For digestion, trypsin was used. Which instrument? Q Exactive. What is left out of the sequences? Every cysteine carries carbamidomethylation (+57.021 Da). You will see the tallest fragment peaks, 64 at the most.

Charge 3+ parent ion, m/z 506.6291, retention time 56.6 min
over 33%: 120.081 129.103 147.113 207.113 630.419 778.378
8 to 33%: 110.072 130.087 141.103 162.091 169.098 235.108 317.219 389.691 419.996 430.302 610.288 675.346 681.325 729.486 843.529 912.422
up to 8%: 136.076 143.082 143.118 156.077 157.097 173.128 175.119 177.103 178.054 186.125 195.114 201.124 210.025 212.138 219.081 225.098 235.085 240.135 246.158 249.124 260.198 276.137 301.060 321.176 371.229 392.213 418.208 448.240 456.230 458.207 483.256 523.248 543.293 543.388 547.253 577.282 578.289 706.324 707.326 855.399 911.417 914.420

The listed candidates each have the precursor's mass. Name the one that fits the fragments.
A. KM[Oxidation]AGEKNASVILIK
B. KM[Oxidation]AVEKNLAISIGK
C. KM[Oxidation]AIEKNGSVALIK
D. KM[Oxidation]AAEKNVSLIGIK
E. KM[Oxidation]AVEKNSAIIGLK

KM[Oxidation]AAEKNVSLIGIK, labeled D. Number of matched b and y ions: 3 for A, 3 for B, 5 for C, 12 for D and 6 for E.

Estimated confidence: secure, 99%
Assignments: 129.103 is y1-H2O, 130.087 is y1-NH3, 147.113 is y1, 212.138 is b2-CH4SO, 260.198 is y2, 276.137 is b2, 317.219 is y3, 371.229 is internal SLIG, 418.208 is b4, 430.302 is y4, 483.256 is b5-CH4SO, 543.388 is y5, 547.253 is b5, 630.419 is y6, 675.346 is b6, 729.486 is y7, 843.529 is y8